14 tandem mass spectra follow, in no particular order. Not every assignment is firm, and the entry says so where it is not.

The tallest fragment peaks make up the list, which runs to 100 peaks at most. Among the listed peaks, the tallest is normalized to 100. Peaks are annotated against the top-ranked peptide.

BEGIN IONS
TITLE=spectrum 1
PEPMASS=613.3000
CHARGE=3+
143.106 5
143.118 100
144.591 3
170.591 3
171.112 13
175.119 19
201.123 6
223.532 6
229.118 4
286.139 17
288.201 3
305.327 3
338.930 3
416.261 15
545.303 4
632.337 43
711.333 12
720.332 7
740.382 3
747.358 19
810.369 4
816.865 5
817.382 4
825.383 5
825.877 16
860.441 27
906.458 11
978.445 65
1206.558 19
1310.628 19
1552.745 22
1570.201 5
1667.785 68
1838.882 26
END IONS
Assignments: 175.119: y1 +R | 288.201: y2 +L | 416.261: y3 +Q | 545.303: y4 +E | 632.337: y5 +S | 747.358: y6 +D | 860.441: y7 +L | 1310.628: y11 | 720.332: y12++ +E | 1552.745: y13 +L | 1667.785: y14 +D | 171.112: b2 +GI | 286.139: b3 +D | 978.445: b9 | 1206.558: b11 +LD | 711.333: y12-H2O++ | 825.383: y14-H2O++ | 825.877: y14-NH3++ | 143.118: a2 | 201.123: int ID-CO | 229.118: int ID
Match: GIDLEALLDLDSEQLR + a calcium ion in place of two protons (+37.947 Da) (site open) (good, 90%)
Protein match: 40S ribosomal protein S15 (BJF96_g7752, A0A2J8ES41)

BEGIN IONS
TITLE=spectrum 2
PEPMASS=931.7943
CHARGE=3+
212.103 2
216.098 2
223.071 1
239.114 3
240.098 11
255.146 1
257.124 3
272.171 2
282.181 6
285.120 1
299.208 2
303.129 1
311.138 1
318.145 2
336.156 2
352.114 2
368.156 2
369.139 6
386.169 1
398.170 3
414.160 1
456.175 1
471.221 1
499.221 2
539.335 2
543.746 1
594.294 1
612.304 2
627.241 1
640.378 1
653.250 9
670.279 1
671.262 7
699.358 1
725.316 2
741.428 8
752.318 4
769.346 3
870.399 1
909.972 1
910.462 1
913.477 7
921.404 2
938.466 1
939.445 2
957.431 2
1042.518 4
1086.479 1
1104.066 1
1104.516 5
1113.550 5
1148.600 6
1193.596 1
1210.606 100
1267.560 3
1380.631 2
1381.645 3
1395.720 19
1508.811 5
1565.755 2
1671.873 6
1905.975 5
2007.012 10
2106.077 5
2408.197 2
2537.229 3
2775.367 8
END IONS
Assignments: 272.171: y2 +PR | 539.335: y5 +GPL | 640.378: y6 +T | 741.428: y7 +T | 913.477: y9 +GD | 1042.518: y10 +E | 1113.550: y11 +A | 1210.606: y12 +P | 1395.720: y13 +K(+57.02) | 1508.811: y14 +L | 1671.873: y15 +Y | 909.972: y16++ +F | 1905.975: y17 +S | 2007.012: y18 +T | 2106.077: y19 +V | 1104.066: y20++ +T | 2408.197: y22 +SN | 2537.229: y23 +E | 257.124: b2 +QQ | 386.169: b3 +E | 255.146: y2-NH3 | 1193.596: y12-NH3 | 239.114: b2-H2O | 240.098: b2-NH3 | 368.156: b3-H2O | 369.139: b3-NH3 | 456.175: b4-NH3 | 670.279: b6-H2O | 671.262: b6-NH3 | 769.346: b7-H2O | 870.399: b8-H2O | 957.431: b9-H2O | 1104.516: b10-H2O | 1267.560: b11-H2O | 1380.631: b12-H2O | 1381.645: b12-NH3 | 1565.755: b13-H2O | 216.098: int NT | 285.120: int SNT-H2O | 299.208: int LK(+57.02) | 303.129: int SNT | 311.138: int FY | 318.145: int TSF-H2O | 336.156: int TSF | 398.170: int SFY | 499.221: int TSFY
Match: QQESNTVTSFYLK(+57.02)PAEGDTTGPLPR (good, 90%)
Monoisotopic mass: 2792.3617 Da
Precursor mass error: -0.2 ppm

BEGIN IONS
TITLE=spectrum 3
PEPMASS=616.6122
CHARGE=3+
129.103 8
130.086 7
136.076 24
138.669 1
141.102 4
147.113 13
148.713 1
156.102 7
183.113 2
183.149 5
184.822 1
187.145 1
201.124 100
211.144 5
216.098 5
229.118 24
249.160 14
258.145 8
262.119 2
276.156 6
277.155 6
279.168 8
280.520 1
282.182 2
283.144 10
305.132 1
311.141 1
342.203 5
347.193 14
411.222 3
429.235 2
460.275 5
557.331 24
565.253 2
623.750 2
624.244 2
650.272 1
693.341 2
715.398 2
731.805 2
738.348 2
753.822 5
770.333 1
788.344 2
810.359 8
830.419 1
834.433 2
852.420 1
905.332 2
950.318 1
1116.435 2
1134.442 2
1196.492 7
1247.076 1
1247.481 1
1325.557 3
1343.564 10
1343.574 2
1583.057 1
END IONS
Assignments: 147.113: y1 +K | 276.156: y2 +E | 347.193: y3 +A | 460.275: y4 +L | 557.331: y5 +P | 279.168: y5++ | 715.398: y7 +GT | 830.419: y8 +D | 1196.492: y11 +ND(+21.98)D | 1343.574: y12 +F | 753.822: y13++ +Y | 810.359: y14++ +L | 229.118: b2 +DI | 342.203: b3 +L | 129.103: y1-H2O | 130.086: y1-NH3 | 258.145: y2-H2O | 1325.557: y12-H2O | 201.124: a2 | 183.149: int PL-CO | 211.144: int PL | 249.160: int LY-CO | 262.119: int FN | 277.155: int LY | 282.182: int PLA | 283.144: int YF-CO | 311.141: int YF | 411.222: int PLAE | 136.076: immonium Y
Match: DILYFNDDDGTPLAEK with a sodium ion in place of a proton (+21.982 Da) (unlocalised) (good, 90%)

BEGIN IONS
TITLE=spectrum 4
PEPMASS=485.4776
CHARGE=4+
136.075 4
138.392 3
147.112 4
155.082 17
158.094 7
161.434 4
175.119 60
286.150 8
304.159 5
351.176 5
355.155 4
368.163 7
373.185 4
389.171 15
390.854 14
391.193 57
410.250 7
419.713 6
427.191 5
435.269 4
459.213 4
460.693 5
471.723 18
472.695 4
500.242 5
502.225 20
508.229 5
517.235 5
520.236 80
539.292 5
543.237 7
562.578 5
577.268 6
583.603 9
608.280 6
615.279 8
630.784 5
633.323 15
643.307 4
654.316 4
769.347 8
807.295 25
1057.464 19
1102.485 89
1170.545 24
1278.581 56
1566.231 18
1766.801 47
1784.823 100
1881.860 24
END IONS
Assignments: 175.119: y1 +R | 304.159: y2 +E | 391.193: y3 +S | 520.236: y4 +E | 633.323: y5 +L | 562.578: y13+++ | 1784.823: y14 +V | 1881.860: y15 +P | 155.082: b2 +GP | 410.250: b4 +VR | 539.292: b5 +E | 654.316: b6 +D | 807.295: b7 +D(+37.95) | 460.693: b8++ +I | 517.235: b9++ +L | 158.094: y1-NH3 | 286.150: y2-H2O | 373.185: y3-H2O | 502.225: y4-H2O | 1766.801: y14-H2O | 508.229: b9-H2O++
Match: GPVREDDILC(+57.02)LLESER and a calcium ion in place of two protons (+37.947 Da), position not fixed by the fragments (good, 90%)

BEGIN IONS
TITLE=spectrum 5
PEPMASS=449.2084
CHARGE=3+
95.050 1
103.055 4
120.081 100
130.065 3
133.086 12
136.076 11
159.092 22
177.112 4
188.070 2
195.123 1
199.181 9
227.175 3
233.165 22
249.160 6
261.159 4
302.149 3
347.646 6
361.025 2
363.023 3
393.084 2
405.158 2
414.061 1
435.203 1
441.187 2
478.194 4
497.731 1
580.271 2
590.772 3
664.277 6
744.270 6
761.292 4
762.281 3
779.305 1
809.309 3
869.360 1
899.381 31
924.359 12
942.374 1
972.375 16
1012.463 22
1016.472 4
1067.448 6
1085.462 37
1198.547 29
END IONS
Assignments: 302.149: y2 +PW | 809.309: y7 | 972.375: y8 +Y | 1085.462: y9 +L | 1198.547: y10 +L | 261.159: b2 +FL | 1067.448: y9-H2O | 233.165: a2 | 199.181: int LL-CO | 227.175: int LL | 120.081: immonium F | 136.076: immonium Y | 159.092: immonium W
Match: FLLYDGSPLPW and a calcium ion in place of two protons (+37.947 Da), position not fixed by the fragments (good, 85%) or anything else (speculative, 15%)

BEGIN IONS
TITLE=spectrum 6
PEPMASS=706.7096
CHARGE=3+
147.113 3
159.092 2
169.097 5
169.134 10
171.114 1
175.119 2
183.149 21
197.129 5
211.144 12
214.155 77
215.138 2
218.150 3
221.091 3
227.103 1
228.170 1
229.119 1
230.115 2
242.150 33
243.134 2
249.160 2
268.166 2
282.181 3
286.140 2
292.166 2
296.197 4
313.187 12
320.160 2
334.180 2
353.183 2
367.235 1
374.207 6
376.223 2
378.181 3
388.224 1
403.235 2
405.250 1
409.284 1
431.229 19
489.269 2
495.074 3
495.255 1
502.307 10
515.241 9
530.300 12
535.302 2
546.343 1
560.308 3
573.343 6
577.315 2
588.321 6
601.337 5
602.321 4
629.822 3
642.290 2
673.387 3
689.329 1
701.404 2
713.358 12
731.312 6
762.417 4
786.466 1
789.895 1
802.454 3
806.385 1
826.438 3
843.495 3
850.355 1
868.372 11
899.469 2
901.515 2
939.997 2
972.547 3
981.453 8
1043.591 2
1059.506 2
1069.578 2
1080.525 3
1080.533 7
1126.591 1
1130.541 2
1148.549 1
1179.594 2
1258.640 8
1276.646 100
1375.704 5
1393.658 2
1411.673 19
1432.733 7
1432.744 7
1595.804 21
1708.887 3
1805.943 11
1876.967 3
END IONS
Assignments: 147.113: y1 +K | 218.150: y2 +A | 378.181: y3 +C(+57.02) | 515.241: y4 +H | 731.312: y6 +TD | 868.372: y7 +H | 981.453: y8 +L | 1080.525: y9 +V | 1179.594: y10 +V | 1276.646: y11 +P | 1375.704: y12 +V | 1432.733: y13 +G | 1595.804: y14 +Y | 1708.887: y15 +I | 1805.943: y16 +P | 1876.967: y17 +A | 242.150: b2 +(+57.02)-AI | 313.187: b3 +A | 802.454: b15++ | 850.355: y7-H2O | 1258.640: y11-H2O | 629.822: y11-H2O++ | 789.895: y14-NH3++ | 214.155: a2 | 169.097: int AP | 169.134: int VP-CO | 183.149: int PI-CO | 197.129: int VP | 211.144: int PI | 221.091: int YG | 282.181: int IAP | 296.197: int VPV | 320.160: int YGV | 374.207: int PIY | 409.284: int PVVL | 431.229: int PIYG | 530.300: int PIYGV | 546.343: int PVVLH
Match: (+57.02)-AIAPIYGVPVVLHTDHC(+57.02)AK (fair, 70%) or anything else (speculative, 30%)

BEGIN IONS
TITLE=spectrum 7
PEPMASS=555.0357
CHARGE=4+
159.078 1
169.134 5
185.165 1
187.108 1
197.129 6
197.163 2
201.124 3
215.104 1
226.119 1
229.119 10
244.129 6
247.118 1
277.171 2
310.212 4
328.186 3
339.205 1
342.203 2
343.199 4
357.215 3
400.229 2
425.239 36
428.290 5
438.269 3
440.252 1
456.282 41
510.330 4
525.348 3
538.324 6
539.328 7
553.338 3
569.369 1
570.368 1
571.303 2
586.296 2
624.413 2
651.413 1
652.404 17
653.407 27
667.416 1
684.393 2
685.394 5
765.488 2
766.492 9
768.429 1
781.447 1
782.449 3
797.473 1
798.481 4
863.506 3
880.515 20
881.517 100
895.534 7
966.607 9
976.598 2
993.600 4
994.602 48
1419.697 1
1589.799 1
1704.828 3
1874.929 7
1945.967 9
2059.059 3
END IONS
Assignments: nothing assigned
Match: no confident match

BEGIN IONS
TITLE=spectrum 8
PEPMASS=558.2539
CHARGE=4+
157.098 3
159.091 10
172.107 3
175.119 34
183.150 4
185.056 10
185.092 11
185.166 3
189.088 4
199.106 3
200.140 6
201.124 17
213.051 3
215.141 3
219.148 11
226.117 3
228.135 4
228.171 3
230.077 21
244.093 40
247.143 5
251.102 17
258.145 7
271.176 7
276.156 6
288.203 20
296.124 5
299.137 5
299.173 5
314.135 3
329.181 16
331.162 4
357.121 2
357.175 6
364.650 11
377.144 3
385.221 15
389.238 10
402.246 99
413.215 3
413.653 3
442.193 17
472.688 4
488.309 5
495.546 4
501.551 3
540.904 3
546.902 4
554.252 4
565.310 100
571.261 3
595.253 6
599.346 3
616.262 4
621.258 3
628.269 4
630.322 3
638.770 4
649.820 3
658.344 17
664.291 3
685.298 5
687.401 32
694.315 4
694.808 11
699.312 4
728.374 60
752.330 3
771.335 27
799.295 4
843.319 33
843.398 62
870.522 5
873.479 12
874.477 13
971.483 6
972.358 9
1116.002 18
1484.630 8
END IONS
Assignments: 175.119: y1 +R | 288.203: y2 +I | 402.246: y3 +N | 565.310: y4 +Y | 728.374: y5 +Y | 843.398: y6 +D | 971.483: y7 +K | 230.077: b2 +DN | 377.144: b3 +F | 843.319: b7 | 972.358: b8 +E | 271.176: y2-NH3 | 385.221: y3-NH3 | 213.051: b2-NH3 | 685.298: b12-H2O++ | 1484.630: b13-H2O | 189.088: int ST | 200.140: int NI-CO | 201.124: int TV | 215.141: int IT | 219.148: int FV-CO | 228.135: int NI | 228.171: int VK | 247.143: int FV
Match: DNFVITDESTVKDYYNIR with a calcium ion in place of two protons (+37.947 Da); the site is not settled (good, 90%)

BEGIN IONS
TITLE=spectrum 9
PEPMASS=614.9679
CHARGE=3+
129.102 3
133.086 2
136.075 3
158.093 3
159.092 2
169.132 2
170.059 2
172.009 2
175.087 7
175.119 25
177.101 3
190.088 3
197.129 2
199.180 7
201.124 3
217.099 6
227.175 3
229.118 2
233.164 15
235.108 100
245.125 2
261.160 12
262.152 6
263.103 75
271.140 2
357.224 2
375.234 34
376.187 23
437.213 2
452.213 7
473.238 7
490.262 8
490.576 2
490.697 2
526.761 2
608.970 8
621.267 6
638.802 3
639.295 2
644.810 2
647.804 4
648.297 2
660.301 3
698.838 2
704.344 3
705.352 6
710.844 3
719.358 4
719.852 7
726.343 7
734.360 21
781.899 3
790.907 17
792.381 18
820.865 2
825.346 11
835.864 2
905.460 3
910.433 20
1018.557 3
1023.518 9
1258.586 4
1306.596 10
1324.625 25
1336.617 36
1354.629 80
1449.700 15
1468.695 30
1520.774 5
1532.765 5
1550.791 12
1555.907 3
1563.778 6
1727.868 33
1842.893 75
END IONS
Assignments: nothing assigned
Match: unassigned

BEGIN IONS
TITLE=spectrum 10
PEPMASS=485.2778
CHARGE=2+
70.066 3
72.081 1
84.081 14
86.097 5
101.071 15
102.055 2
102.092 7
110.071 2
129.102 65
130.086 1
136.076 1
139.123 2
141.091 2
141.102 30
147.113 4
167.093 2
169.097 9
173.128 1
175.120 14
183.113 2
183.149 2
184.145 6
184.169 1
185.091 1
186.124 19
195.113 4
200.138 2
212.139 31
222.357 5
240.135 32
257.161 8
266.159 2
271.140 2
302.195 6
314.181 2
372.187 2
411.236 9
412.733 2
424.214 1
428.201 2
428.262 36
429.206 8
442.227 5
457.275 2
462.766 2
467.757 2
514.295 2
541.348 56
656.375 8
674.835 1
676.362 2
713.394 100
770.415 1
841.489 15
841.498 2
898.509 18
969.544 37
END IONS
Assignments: 175.120: y1 +R | 428.262: y4 +PGV | 541.348: y5 +I | 656.375: y6 +D | 713.394: y7 +G | 841.489: y8 +K | 257.161: b2 +(+57.02)-AK | 314.181: b3 +G | 429.206: b4 +D | 411.236: y4-NH3 | 412.733: y8-NH3++ | 240.135: b2-NH3 | 101.071: a1 | 969.544: parent | 186.124: int KG | 70.066: immonium P | 72.081: immonium V | 84.081: immonium K-NH3 | 86.097: immonium L/I
Match: (+57.02)-AKGDIPGVR (tentative, 60%) or AK(+57.02)GDIPGVR (speculative, 10%) or anything else (speculative, 30%)
The peaks do not settle the modification site.

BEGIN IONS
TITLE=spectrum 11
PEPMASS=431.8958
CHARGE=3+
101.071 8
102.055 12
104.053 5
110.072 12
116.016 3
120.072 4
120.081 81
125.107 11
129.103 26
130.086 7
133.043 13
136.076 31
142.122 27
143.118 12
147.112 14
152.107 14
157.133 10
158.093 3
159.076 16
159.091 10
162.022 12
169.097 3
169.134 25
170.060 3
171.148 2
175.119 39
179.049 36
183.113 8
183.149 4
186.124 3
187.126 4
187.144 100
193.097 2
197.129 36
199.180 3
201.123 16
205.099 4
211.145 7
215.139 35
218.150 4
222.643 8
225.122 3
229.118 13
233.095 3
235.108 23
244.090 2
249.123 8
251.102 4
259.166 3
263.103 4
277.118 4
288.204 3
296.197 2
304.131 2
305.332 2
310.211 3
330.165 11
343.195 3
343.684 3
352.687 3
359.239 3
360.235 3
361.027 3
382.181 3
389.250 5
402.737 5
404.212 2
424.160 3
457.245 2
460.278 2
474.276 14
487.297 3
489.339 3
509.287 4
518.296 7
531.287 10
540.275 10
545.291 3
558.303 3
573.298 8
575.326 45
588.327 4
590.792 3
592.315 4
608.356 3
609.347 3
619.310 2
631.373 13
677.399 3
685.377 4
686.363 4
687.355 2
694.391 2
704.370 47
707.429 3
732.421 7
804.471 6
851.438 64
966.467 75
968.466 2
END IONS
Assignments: 175.119: y1 +R | 360.235: y2 +K(+57.02) | 474.276: y3 +N | 575.326: y4 +T | 704.370: y5 +E | 352.687: y5++ | 851.438: y6 +F | 966.467: y7 +D | 540.275: y8++ +L | 215.139: b2 +LT | 158.093: y1-NH3 | 457.245: y3-NH3 | 558.303: y4-NH3 | 686.363: y5-H2O | 343.684: y5-H2O++ | 197.129: b2-H2O | 310.211: b3-H2O | 187.144: a2 | 201.123: int LD-CO | 229.118: int LD | 235.108: int DF-CO | 249.123: int FE-CO | 263.103: int DF | 277.118: int FE | 330.165: int TLD | 102.055: immonium E | 120.081: immonium F
Match: LTLDFETNK(+57.02)R (good, 90%)
Monoisotopic mass: 1292.6725 Da
Precursor mass error: -5.3 ppm

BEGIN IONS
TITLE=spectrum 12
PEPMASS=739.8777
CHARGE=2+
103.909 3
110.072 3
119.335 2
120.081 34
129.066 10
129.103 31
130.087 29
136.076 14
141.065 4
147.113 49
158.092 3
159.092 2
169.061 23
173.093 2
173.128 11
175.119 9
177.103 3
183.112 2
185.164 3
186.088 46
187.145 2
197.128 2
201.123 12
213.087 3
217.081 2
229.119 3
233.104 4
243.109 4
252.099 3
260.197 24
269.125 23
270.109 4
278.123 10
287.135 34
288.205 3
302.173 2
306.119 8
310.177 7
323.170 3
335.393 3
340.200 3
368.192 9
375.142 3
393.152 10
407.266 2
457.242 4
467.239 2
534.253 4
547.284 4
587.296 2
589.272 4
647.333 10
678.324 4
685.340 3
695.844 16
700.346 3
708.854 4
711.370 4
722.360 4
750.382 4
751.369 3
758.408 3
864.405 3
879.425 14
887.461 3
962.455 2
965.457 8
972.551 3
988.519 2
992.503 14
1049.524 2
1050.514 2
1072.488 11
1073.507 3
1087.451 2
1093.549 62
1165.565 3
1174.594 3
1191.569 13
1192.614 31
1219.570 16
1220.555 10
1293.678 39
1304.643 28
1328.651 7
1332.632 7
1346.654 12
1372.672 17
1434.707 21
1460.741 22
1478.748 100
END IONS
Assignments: 147.113: y1 +K | 260.197: y2 +L | 407.266: y3 +F | 879.425: y7 | 992.503: y8 +I | 1093.549: y9 +T | 547.284: y9++ | 1192.614: y10 +V | 1293.678: y11 +T | 647.333: y11++ | 711.370: y12++ +Q | 186.088: b2 +GQ | 287.135: b3 +T | 751.369: b7 | 1072.488: b10 +YTG | 1219.570: b11 +F | 1332.632: b12 +L | 129.103: y1-H2O | 130.087: y1-NH3 | 1174.594: y10-H2O | 169.061: b2-NH3 | 269.125: b3-H2O | 270.109: b3-NH3 | 368.192: b4-H2O | 158.092: a2 | 1191.569: a11 | 1478.748: parent | 173.128: int TV-CO | 183.112: int TV-H2O | 201.123: int TV | 302.173: int TVT | 120.081: immonium F | 136.076: immonium Y
Match: GQTVTIEYTGFLK + a sodium ion in place of a proton (+21.982 Da) (site open) (good, 90%)

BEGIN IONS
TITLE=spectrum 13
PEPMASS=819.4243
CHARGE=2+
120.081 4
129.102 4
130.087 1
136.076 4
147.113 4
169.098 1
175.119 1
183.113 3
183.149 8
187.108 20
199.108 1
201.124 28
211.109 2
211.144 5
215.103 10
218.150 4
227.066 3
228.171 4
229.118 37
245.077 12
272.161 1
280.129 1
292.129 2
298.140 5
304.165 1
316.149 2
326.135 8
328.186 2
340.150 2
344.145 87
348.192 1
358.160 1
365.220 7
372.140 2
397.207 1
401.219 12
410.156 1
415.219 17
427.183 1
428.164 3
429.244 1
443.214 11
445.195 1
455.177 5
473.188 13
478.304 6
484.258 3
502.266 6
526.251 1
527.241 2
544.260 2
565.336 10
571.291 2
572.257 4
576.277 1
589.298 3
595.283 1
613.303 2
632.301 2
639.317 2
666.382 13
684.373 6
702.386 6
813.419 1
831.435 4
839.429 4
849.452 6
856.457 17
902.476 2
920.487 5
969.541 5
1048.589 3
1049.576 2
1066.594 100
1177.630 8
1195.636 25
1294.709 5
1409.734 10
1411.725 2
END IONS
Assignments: 147.113: y1 +K | 218.150: y2 +A | 365.220: y3 +F | 478.304: y4 +L | 565.336: y5 +S | 666.382: y6 +T | 856.457: y7 +W(+3.99) | 969.541: y8 +I | 1066.594: y9 +P | 1195.636: y10 +E | 1294.709: y11 +V | 1409.734: y12 +D | 229.118: b2 +VE | 344.145: b3 +D | 443.214: b4 +V | 572.257: b5 +E | 129.102: y1-H2O | 130.087: y1-NH3 | 348.192: y3-NH3 | 839.429: y7-NH3 | 1048.589: y9-H2O | 1049.576: y9-NH3 | 1177.630: y10-H2O | 211.109: b2-H2O | 326.135: b3-H2O | 201.124: a2 | 316.149: a3 | 415.219: a4 | 544.260: a5 | 183.149: int PI-CO | 187.108: int DV-CO | 211.144: int PI | 215.103: int DV | 227.066: int ED-H2O | 245.077: int ED | 292.129: int W(+3.99)T | 304.165: int IW(+3.99) | 401.219: int PIW(+3.99) | 473.188: int EDVE | 502.266: int PIW(+3.99)T | 589.298: int PIW(+3.99)TS | 702.386: int PIW(+3.99)TSL | 120.081: immonium F
Match: VEDVEPIW(+3.99)TSLFAK (good, 90%)
Monoisotopic mass: 1636.8348 Da
Precursor mass error: -0.5 ppm
Protein match: Large ribosomal subunit protein P1 (BJF96_g2626, A0A2J8FS10)

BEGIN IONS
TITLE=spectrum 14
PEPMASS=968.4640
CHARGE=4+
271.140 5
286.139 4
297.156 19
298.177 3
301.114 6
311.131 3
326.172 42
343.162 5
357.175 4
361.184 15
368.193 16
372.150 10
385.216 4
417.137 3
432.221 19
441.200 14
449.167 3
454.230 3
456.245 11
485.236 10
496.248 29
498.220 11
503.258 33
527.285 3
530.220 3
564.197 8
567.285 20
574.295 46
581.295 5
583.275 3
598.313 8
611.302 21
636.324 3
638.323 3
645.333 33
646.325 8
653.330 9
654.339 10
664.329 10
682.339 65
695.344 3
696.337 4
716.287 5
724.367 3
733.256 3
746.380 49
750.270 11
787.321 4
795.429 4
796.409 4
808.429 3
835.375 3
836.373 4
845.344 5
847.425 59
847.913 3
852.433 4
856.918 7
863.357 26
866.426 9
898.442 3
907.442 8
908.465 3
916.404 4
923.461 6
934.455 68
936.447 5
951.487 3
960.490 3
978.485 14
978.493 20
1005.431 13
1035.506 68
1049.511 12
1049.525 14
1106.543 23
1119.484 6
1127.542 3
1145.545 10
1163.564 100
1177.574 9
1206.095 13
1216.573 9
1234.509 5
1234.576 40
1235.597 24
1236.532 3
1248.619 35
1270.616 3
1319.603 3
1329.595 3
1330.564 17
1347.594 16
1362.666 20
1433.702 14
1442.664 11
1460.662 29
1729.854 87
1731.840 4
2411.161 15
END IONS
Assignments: 361.184: y3 +DAR | 432.221: y4 +A | 503.258: y5 +A | 574.295: y6 +A | 645.333: y7 +A | 746.380: y8 +T | 847.425: y9 +T | 934.455: y10 +S | 1035.506: y11 +T | 1106.543: y12 +A | 1163.564: y13 +G | 1362.666: y15 +QA | 1433.702: y16 +A | 1729.854: y19 +PQA | 2411.161: y26 | 1206.095: y26++ | 449.167: b4 | 564.197: b5 +D | 750.270: b6 +W | 863.357: b7 +L | 1005.431: b9 +AA | 1119.484: b10 +N | 1234.509: b11 +D | 1347.594: b12 +L | 1460.662: b13 +L | 1145.545: y13-H2O | 856.918: y19-NH3++ | 845.344: b7-H2O | 1330.564: b12-NH3 | 1442.664: b13-H2O | 271.140: int QAA | 286.139: int N(+0.98)GL | 297.156: int APQ | 301.114: int AND | 326.172: int PEV | 343.162: int NDL | 357.175: int N(+0.98)GLA | 368.193: int APQA | 372.150: int AAND | 441.200: int PEVN(+0.98) | 456.245: int NDLL | 498.220: int PEVN(+0.98)G | 567.285: int PQAAQA | 611.302: int PEVN(+0.98)GL
Match: FADDDWLAANDLLPEVN(+0.98)GLAPQAAQAGATSTTAAAADAR (good, 90%)
Monoisotopic mass: 3869.8344 Da
Precursor mass error: -1.9 ppm
Protein match: Cystathionine beta-synthase (BJF96_g3235, A0A444RSI8)

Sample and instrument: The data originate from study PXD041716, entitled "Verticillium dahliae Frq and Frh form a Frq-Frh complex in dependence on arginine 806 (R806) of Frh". This sample is of Verticillium dahliae JR2 origin. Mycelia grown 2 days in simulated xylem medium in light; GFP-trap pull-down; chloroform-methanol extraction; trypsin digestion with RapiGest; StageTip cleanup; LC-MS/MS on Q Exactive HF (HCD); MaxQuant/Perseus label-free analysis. Digestion enzyme: trypsin. Recorded on Q Exactive HF. Processing: isotope clusters collapsed and converted to charge 1; other peaks left as measured.